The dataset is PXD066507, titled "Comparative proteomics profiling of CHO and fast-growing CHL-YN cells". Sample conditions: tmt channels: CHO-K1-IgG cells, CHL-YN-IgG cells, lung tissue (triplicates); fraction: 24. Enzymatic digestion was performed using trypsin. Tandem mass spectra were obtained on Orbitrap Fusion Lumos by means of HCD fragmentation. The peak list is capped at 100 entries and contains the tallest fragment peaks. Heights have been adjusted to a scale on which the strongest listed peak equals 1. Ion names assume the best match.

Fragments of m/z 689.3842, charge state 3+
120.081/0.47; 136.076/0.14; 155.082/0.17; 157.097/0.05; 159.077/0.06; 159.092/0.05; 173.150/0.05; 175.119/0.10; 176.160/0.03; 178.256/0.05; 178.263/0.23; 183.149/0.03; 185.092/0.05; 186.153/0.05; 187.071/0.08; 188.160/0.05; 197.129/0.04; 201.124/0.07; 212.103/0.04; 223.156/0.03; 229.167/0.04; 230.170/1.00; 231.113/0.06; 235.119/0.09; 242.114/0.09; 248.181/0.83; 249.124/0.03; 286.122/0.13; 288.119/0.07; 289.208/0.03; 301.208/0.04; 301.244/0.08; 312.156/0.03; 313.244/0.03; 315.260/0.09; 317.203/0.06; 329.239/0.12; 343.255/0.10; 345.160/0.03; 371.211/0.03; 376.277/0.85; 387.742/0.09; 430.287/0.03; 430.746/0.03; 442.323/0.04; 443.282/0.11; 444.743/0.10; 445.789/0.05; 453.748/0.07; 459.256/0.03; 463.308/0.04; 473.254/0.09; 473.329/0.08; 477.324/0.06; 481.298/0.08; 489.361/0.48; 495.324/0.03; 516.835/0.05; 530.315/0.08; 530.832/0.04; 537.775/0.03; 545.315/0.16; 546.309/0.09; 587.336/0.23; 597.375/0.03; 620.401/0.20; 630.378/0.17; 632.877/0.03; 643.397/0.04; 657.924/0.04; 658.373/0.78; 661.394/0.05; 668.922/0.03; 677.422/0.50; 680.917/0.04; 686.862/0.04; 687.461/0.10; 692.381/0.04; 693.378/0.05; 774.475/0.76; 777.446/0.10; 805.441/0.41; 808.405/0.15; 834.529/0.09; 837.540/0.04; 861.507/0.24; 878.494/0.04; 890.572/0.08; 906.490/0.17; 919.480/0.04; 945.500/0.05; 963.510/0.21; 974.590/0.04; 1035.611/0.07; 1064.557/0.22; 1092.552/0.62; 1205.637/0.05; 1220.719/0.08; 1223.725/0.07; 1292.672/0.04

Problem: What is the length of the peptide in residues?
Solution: Number of residues: 16.

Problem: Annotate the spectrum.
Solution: 120.081 immonium F, 155.082 int PG, 157.097 int SP-CO, 159.077 int TG, 185.092 int SP, 187.071 int GE, 201.124 int IS, 230.170 whole tag, 231.113 int FT-H2O, 242.114 int SPG, 249.124 int FT, 286.122 int PGM, 288.119 int TGE, 301.244 a1, 329.239 b1, 376.277 y1, 387.742 y5²⁺, 443.282 b2, 489.361 y2, 530.315 b3, 587.336 b4, 620.401 y3, 630.378 a5, 658.373 b5, 677.422 y4, 774.475 y5, 777.446 a6, 805.441 b6, 861.507 y6, 878.494 a7, 906.490 b7, 945.500 b8-H2O, 963.510 b8, 974.590 y7, 1064.557 a9, 1092.552 b9, 1205.637 b10, 1292.672 b11

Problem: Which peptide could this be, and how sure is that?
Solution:
1. [TMT6plex]-VNSGAFTGEISPGMIK[TMT6plex] (0.99)
Another precursor seems to contribute: [TMT6plex]-SIDFPLTK[TMT6plex], 2+, precursor 689.92. Ions: 430.287 b2, 477.324 y2, 545.315 b3, 687.461 y4, 692.381 b4, 834.529 y5